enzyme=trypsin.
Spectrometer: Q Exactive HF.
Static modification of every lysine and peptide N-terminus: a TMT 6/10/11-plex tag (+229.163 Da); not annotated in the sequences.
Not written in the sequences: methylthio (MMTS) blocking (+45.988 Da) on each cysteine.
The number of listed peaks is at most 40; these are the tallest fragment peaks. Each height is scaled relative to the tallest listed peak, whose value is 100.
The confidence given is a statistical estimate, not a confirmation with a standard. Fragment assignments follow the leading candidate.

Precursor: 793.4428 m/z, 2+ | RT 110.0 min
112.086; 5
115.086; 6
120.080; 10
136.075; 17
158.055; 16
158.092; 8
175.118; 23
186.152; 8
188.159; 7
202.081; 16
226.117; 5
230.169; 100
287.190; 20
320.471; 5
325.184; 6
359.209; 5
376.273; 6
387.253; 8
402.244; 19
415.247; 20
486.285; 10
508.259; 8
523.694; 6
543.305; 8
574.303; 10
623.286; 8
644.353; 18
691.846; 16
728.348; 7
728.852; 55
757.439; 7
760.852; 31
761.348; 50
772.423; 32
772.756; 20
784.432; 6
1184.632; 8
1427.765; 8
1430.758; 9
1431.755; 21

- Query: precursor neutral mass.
  The expression (m/z − 1.00728) × 2 evaluates to 1584.871 Da.

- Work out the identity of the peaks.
  230.169 cleaved tag, 175.118 y1+, 287.190 b1+, 415.247 b2+, 402.244 y4+, 644.353 b5+, 486.285 b3+, 387.253 a2+, 158.092 y1-NH3+, 1184.632 b11+, 543.305 b4+, 757.439 b6+, 784.432 precursor-H2O++, 112.086 immonium R-NH3

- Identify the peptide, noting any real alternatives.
  GQAGTLAVGAEGGLR
Assignment confidence: almost certain
Close rivals: none in contention